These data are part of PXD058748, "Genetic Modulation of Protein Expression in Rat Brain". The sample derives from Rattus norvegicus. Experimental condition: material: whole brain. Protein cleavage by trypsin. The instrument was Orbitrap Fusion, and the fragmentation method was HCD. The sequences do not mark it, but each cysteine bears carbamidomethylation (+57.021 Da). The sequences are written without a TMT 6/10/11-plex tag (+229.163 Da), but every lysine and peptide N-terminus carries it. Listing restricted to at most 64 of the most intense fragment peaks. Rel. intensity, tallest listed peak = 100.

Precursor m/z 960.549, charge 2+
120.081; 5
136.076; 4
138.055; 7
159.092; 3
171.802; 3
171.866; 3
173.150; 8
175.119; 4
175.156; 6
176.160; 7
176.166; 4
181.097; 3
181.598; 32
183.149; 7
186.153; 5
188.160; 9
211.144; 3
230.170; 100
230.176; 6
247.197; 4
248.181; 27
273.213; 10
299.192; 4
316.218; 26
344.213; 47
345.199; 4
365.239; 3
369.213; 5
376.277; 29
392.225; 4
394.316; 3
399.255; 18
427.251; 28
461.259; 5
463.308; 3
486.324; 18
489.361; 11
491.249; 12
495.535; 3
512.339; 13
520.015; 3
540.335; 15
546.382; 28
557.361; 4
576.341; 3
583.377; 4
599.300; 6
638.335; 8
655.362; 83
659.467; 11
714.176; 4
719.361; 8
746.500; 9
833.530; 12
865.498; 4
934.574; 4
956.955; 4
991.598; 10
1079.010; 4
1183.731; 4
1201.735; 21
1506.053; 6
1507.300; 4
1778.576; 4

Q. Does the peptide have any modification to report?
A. Yes: oxidation on M2.

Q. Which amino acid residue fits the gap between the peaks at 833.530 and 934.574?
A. Observed difference: 101.044. Matching residue: threonine (T). Residue mass: 101.048.

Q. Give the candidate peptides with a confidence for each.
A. NM(ox)IDPLGTSSLGLK, 0.99

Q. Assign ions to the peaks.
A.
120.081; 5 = unassigned
136.076; 4 = unassigned
138.055; 7 = unassigned
159.092; 3 = unassigned
171.802; 3 = unassigned
171.866; 3 = unassigned
173.150; 8 = unassigned
175.119; 4 = unassigned
175.156; 6 = unassigned
176.160; 7 = unassigned
176.166; 4 = unassigned
181.097; 3 = unassigned
181.598; 32 = unassigned
183.149; 7 = unassigned
186.153; 5 = unassigned
188.160; 9 = unassigned
211.144; 3 = unassigned
230.170; 100 = cleaved tag
230.176; 6 = unassigned
247.197; 4 = unassigned
248.181; 27 = unassigned
273.213; 10 = unassigned
299.192; 4 = unassigned
316.218; 26 = a1
344.213; 47 = b1
345.199; 4 = unassigned
365.239; 3 = unassigned
369.213; 5 = internal PLGT
376.277; 29 = y1
392.225; 4 = unassigned
394.316; 3 = unassigned
399.255; 18 = unassigned
427.251; 28 = b2-64
461.259; 5 = unassigned
463.308; 3 = unassigned
486.324; 18 = unassigned
489.361; 11 = y2
491.249; 12 = b2
495.535; 3 = unassigned
512.339; 13 = unassigned
520.015; 3 = unassigned
540.335; 15 = b3-64
546.382; 28 = y3
557.361; 4 = unassigned
576.341; 3 = a3
583.377; 4 = unassigned
599.300; 6 = unassigned
638.335; 8 = unassigned
655.362; 83 = b4-64
659.467; 11 = y4
714.176; 4 = unassigned
719.361; 8 = b4
746.500; 9 = y5
833.530; 12 = y6
865.498; 4 = b6-64
934.574; 4 = y7
956.955; 4 = unassigned
991.598; 10 = y8
1079.010; 4 = unassigned
1183.731; 4 = y10-18
1201.735; 21 = y10
1506.053; 6 = unassigned
1507.300; 4 = unassigned
1778.576; 4 = unassigned